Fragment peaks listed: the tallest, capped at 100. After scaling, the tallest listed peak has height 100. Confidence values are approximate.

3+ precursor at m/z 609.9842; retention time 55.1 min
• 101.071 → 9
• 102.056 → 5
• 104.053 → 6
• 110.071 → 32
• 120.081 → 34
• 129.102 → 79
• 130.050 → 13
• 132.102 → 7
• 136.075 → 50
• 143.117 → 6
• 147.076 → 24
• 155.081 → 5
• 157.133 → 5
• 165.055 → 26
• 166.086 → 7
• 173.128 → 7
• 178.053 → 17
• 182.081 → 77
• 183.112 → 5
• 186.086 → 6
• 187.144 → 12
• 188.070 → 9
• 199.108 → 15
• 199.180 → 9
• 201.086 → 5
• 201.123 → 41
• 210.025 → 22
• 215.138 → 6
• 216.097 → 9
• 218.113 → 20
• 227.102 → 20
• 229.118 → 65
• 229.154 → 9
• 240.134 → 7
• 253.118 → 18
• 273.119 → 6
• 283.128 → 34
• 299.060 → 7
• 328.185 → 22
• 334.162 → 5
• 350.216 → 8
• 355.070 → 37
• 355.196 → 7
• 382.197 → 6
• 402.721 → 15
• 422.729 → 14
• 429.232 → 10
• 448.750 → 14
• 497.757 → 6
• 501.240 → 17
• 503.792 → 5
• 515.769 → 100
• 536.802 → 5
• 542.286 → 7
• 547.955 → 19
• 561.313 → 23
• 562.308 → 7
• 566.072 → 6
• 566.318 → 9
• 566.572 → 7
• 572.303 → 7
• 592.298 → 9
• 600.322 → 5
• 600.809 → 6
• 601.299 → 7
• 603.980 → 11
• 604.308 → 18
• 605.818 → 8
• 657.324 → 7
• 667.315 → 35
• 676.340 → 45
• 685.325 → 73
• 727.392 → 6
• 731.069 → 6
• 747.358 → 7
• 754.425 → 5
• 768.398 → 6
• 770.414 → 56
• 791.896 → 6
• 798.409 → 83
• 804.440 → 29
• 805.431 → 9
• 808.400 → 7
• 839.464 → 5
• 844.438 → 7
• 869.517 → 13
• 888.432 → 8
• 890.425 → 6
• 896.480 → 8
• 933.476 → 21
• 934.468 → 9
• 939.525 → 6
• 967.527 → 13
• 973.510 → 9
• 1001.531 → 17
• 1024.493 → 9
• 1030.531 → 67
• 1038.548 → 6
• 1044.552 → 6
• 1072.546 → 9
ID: REQSPSLPEKDTVRW
Confidence: near certain
Mods: none; Mass error: +1.8 ppm; Explained intensity: 35%; Bond coverage: 7 of 14; Neutral mass: 1826.931 Da; Residues whose order the peaks leave open: R1-S4, P5-S6, T12-W15
Marked peaks: immonium Q 101.071, immonium E 102.056, b6-H2O++ 334.162, PEK internal 355.196, y6++ 402.721, b4 501.240, y8++ 515.769, y4 561.313, p-H2O+++ 603.980, p-NH3+++ 604.308, b6-H2O 667.315, y5 676.340, b6 685.325, a7 770.414, b7 798.409, y6 804.440, y7 933.476, y8 1030.531

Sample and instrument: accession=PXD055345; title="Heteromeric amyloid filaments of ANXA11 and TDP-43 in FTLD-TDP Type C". Taxonomy: Homo sapiens. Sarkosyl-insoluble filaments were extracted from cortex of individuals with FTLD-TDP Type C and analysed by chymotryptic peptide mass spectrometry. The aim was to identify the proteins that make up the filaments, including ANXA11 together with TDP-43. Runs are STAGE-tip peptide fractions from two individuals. Sample details: material: prefrontal cortex, sarkosyl-insoluble filament extract; clinical group: FTLD-TDP type C; extract: sarkosyl-insoluble, chymotrypsin digest; fraction: 3. enzyme=chymotrypsin. Mass spectrometer: Q Exactive Plus. Fragmentation method: HCD.